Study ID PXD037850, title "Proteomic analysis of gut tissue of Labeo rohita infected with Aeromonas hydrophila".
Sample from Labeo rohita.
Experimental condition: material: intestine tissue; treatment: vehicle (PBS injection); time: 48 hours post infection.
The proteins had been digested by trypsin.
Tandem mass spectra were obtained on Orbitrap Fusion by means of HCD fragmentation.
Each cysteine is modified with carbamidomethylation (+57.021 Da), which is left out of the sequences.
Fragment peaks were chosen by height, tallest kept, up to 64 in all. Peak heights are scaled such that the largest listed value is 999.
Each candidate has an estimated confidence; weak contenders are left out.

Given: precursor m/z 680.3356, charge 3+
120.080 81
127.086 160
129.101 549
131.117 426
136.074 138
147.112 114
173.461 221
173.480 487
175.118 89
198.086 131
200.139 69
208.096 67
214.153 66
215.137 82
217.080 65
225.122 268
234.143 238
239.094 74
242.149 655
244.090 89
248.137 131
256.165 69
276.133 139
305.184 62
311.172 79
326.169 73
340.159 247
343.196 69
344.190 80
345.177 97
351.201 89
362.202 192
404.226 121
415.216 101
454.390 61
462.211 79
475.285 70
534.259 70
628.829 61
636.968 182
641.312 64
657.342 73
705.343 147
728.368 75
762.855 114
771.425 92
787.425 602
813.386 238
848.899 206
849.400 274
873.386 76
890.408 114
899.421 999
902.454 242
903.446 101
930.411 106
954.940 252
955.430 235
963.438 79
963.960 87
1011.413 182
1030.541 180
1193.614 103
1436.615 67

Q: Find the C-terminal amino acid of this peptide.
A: K, lysine.

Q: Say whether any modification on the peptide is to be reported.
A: None.

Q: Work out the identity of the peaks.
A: {"147.112": "y1 +K", "234.143": "y2 +S", "362.202": "y3 +Q", "475.285": "y4 +I", "787.425": "y7 +PTN", "902.454": "y8 +D", "1030.541": "y9 +K", "1193.614": "y10 +Y", "705.343": "y12^2 +ES", "762.855": "y13^2 +D", "813.386": "y14^2 +T", "848.899": "y15^2 +A", "899.421": "y16^2 +T", "242.149": "b2 +LQ", "343.196": "b3 +T", "129.101": "y1-18", "344.190": "y3-18", "345.177": "y3-17", "890.408": "y16-18^2", "954.940": "y17-17^2", "225.122": "b2-17", "326.169": "b3-17", "214.153": "a2", "217.080": "TD internal", "136.074": "immonium Y", "849.400": "y15^2 13C"}

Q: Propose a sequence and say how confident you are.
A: LQTATDESYKDPTNIQSK (prob. 99%)

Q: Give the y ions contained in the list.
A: y1, y2, y3, y4, y7, y8, y9, y10, y12, y13, y14, y15 and y16.

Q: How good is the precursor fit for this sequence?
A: A theoretical m/z of 680.3358 puts the error at -0.2 ppm.